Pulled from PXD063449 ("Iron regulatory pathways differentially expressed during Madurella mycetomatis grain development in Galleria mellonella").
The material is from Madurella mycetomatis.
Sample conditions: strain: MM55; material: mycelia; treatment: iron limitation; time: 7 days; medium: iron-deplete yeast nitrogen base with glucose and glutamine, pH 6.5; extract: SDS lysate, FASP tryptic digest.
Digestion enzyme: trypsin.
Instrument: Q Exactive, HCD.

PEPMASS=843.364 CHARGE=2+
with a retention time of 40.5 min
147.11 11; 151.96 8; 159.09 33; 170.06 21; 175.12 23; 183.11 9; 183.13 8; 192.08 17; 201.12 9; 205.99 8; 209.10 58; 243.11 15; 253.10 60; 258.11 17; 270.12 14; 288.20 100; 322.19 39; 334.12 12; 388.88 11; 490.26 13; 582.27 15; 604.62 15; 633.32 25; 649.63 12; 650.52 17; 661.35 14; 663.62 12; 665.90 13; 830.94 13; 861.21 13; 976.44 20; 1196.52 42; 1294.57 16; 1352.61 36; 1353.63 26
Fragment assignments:
ion	m/z
W immonium	159.09
y1	175.12
b2-CH4SO	270.12
y2	288.20
b2	334.12
y4	490.26
y9	976.44
y11	1196.52
y13	1352.61
Likeliest peptide: WM(+15.99)GVGYAANDDSDIR, probability 0.90
Modified residues: oxidation on M2; Matched intensity: 38%; Protein match: 1,3-beta-glucanosyltransferase (MMYC01_206132, A0A175W1J3); Location: 192-206; Species: Madurella mycetomatis